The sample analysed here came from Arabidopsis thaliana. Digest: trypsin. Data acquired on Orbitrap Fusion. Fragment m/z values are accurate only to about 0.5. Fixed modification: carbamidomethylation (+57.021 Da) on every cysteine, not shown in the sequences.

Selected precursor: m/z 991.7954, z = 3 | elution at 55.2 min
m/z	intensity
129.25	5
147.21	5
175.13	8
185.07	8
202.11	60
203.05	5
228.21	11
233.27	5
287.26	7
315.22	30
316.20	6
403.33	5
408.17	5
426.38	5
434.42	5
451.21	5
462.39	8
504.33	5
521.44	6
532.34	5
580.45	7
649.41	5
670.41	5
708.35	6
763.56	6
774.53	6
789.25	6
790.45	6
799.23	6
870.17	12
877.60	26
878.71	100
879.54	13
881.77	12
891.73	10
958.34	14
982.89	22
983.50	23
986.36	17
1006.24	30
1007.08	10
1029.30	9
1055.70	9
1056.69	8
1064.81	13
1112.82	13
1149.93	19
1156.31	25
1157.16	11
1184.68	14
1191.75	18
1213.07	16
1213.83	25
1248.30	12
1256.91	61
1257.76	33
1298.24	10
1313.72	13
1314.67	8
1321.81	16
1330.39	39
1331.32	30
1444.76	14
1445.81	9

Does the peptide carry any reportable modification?
Modified: yes (oxidation on M11).

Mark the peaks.
147.21 → y1 +K
403.33 → y3 +KQ
877.60 → y7
789.25 → y13++
1006.24 → y17++
1055.70 → y18++ +V
1112.82 → y19++ +N
1156.31 → y20++ +S
1256.91 → y22++ +SN
1330.39 → y23++ +F
202.11 → b2 +SN
315.22 → b3 +I
462.39 → b4 +F
1064.81 → b10
878.71 → b16++
129.25 → y1-H2O
185.07 → b2-NH3
870.17 → b16-H2O++
983.50 → b18-H2O++
287.26 → a3
434.42 → a4
521.44 → a5

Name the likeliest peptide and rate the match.
SNIFSNSNVTM[Oxidation]ADETEINLSEEEKQK
Confidence in the match: almost certain, 99%

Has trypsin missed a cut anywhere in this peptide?
missed=1; after K24.

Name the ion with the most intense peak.
Ion b16++ is the peak at m/z 878.71: the first 16 residues (SNIFSNSNVTMADETE), charge 2+.

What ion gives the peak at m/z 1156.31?
The ion y20++ accounts for m/z 1156.31: the last 20 residues (SNVTMADETEINLSEEEKQK), charge 2+.